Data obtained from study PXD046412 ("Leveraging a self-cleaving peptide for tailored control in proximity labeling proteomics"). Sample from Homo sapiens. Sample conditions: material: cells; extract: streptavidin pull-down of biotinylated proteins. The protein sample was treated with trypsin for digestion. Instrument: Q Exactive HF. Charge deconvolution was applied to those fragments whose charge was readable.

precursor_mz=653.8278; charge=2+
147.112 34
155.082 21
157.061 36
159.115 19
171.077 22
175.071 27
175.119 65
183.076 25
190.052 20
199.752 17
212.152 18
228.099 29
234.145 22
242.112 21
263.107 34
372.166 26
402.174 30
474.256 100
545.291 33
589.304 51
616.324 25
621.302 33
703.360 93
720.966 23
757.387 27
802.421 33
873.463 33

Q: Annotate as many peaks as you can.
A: 147.112 is y1 +K, 474.256 is y4 +PTE, 545.291 is y5 +A, 616.324 is y6 +A, 703.360 is y7 +S, 802.421 is y8 +V, 873.463 is y9 +A, 175.071 is b2 +SS, 157.061 is b2-H2O, 228.099 is b3-H2O

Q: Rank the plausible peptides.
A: SSASTAVSAAPTEK, probability 99%